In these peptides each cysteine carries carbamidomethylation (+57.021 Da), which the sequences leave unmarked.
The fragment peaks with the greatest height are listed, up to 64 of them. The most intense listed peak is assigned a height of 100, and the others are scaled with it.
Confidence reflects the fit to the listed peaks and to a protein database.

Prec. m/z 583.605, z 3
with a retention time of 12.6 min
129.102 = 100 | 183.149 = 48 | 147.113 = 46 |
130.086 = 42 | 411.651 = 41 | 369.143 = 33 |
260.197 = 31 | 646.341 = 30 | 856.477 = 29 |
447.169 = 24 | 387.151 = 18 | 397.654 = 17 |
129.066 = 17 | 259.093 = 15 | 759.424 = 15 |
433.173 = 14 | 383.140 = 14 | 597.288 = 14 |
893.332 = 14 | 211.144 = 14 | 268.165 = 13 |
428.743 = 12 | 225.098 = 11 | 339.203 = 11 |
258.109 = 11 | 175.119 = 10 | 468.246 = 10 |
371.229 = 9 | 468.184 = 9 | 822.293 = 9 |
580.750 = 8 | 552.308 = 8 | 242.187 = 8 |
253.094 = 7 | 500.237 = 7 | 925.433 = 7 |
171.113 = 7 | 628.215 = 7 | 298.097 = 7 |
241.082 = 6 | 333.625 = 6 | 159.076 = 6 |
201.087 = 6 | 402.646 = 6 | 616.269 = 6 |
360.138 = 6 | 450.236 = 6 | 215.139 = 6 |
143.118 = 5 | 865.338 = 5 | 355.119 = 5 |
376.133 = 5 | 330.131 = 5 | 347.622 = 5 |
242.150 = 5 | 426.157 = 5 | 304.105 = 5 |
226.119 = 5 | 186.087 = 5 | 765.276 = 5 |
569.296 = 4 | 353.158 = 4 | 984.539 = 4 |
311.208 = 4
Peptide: AGSHDCHGAPLGAEEIK [99%]
Elemental formula: C72H113N23O26S | Explained intensity: 82% | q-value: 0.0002
Peak labels:
y1+ 147.11
y2+ 260.20
y6+ 646.34
y7+ 759.42
y8+ 856.48
y8++ 428.74
y10+ 984.54
b2+ 129.07
b4+ 353.16
b5+ 468.18
b6+ 628.22
b7+ 765.28
b7++ 383.14
b8+ 822.29
b8++ 411.65
b9+ 893.33
b9++ 447.17
b12++ 580.75
b13++ 616.27
y1-H2O+ 129.10
y1-NH3+ 130.09
y2-H2O+ 242.19
y3-H2O+ 371.23
b8-H2O++ 402.65
a9+ 865.34
internal LG-CO 143.12
internal LG 171.11
internal PL-CO 183.15
internal AE 201.09
internal PL 211.14
internal SH 225.10
internal GAP 226.12
internal EE-H2O 241.08
internal LGA 242.15
internal HD 253.09
internal GAE 258.11
internal EE 259.09
internal PLG 268.17
internal CH 298.10
internal AEE 330.13
internal GAPL 339.20
internal CHG 355.12
internal GAEE 387.15
internal CHGA 426.16
internal PLGAE 468.25
internal PLGAEE 597.29

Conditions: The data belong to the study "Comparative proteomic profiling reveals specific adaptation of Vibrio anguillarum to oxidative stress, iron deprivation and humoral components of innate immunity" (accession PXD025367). The sample originates from Vibrio anguillarum. Digested with trypsin. Instrument used: Q Exactive. Fragmentation used: HCD.